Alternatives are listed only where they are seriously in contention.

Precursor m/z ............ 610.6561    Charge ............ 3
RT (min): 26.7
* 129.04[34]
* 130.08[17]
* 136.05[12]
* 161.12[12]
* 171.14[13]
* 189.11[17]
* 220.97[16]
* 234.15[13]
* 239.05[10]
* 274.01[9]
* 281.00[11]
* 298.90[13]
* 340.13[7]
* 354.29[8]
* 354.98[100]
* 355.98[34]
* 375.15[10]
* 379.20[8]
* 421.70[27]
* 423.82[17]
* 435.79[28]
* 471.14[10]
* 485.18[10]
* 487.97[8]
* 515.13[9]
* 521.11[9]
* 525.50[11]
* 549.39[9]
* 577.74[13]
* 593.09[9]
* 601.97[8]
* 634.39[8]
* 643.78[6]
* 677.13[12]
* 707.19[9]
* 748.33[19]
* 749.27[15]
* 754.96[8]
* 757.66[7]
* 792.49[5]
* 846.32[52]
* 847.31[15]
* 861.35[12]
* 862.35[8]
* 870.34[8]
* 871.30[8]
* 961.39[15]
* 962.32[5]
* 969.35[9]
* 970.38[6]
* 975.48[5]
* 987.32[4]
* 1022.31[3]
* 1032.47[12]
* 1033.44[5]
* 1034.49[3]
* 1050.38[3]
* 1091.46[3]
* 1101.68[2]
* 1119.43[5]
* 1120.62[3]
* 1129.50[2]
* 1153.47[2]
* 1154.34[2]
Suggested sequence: ALHDRNYVLASENLSK [0.99]
Modified residues: none
Elemental formula: C79H128N24O26
Precursor error: +1.8 ppm
Bonds covered: 9 of 15
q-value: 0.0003
Annotation:
* 129.04 = y1-18
* 136.05 = imm Y
* 234.15 = y2
* 354.29 = b6^2+
* 435.79 = b7^2+
* 485.18 = b8^2+
* 549.39 = y14^3+
* 577.74 = b10^2+
* 593.09 = b5
* 677.13 = y6
* 707.19 = b6
* 748.33 = y7
* 754.96 = y13^2+
* 861.35 = y8
* 862.35 = y8 13C
* 870.34 = b7
* 969.35 = b8
* 970.38 = b8 13C
* 1153.47 = b10

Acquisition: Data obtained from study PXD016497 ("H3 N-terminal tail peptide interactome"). Biological source: Xenopus laevis. Experimental condition: material: egg extract; extract: biotinylated H3.3 N-terminal tail peptide pull-down, streptavidin beads. Digest: trypsin. Tandem mass spectra were obtained on Orbitrap Fusion by means of HCD fragmentation. MS2 resolution: low (0.5 m/z tolerance).